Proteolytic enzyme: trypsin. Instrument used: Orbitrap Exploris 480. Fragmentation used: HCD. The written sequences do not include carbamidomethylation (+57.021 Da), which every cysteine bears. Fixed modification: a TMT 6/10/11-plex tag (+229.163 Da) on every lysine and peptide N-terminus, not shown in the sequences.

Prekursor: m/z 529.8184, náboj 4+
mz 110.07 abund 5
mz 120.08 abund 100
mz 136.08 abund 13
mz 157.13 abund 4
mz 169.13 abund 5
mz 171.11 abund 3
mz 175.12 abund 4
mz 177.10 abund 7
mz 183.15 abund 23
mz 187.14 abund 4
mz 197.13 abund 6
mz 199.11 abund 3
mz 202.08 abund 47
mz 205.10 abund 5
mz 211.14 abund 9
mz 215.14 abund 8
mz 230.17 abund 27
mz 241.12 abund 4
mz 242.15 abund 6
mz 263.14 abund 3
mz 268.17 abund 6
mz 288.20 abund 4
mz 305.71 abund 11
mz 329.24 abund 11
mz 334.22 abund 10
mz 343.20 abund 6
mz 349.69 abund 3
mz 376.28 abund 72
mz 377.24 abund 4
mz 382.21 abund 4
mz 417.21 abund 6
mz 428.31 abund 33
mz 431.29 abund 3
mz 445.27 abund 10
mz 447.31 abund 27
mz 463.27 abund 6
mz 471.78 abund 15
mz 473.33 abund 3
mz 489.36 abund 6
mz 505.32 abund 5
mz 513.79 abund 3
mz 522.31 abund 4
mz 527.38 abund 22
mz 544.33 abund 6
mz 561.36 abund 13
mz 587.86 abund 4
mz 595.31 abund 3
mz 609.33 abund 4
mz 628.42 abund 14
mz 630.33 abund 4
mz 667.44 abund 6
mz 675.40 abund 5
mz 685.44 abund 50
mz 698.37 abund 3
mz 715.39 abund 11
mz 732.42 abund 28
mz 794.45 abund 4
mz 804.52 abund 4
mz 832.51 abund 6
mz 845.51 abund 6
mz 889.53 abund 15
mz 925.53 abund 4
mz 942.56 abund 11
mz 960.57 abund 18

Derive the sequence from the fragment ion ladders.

Precursor: m/z 529.8184; charge: 4+; neutral mass: 2115.244 Da.

Beginning at water plus a proton (19.018), read the y ions from the C-terminus:
y1 376.28: +357.26 = K(+229.16)
y2 447.31: +71.03 = A
y3 561.36: +114.05 = N
y4 675.40: +114.04 = N
y5 732.42: +57.02 = G
y6 845.51: +113.09 = L/I
y7 942.56: +97.05 = P
From: last y ion; to: whole peptide (MH+); difference: 1173.69 = a gap, not read here

b series | from N-terminus | start H+ (1.007):
b1 329.24: +328.23 = V with the terminal +229.16
b2 428.31: +99.07 = V
b3 527.38: +99.07 = V
b4 628.42: +101.04 = T
b5 685.44: +57.02 = G
b6 832.51: +147.07 = F
b7 889.53: +57.02 = G
b8 960.57: +71.04 = A

Given the precursor mass, the b ion at 960.57 and the y ion at 942.56 break bonds that are 214.13 apart: perhaps L/I + T (order unknown)

These steps get as far as VVVTGFGA[gap 214.13]PLGNNAK, leaving the gaps open. L = Leu or Ile.

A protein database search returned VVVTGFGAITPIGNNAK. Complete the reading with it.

214.13 Da is IT, whose residues add up to 214.132.
Calculated mass 2115.246 Da; observed 2115.244 Da.

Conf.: 99%
Fragment annotation:
ion	m/z
y1+	376.28
y2+	447.31
y3+	561.36
y4+	675.40
y5+	732.42
y6+	845.51
y7+	942.56
y7++	471.78
y8++	522.31
b1+	329.24
b2+	428.31
b3+	527.38
b4+	628.42
b5+	685.44
b6+	832.51
b7+	889.53
b8+	960.57
y3-NH3+	544.33
y5-NH3+	715.39
y7-NH3+	925.53
y7-NH3++	463.27
y8-NH3++	513.79
b5-H2O+	667.44
a6+	804.52
int. IG	171.11
int. GF-CO	177.10
int. PI-CO	183.15
int. IT-CO	187.14
int. IT-H2O	197.13
int. TP	199.11
int. GF	205.10
int. PI	211.14
int. IT	215.14
int. GAI	242.15
int. PIG	268.17
int. GAIT	343.20
int. PIGN	382.21
immonium F	120.08
intact tag	230.17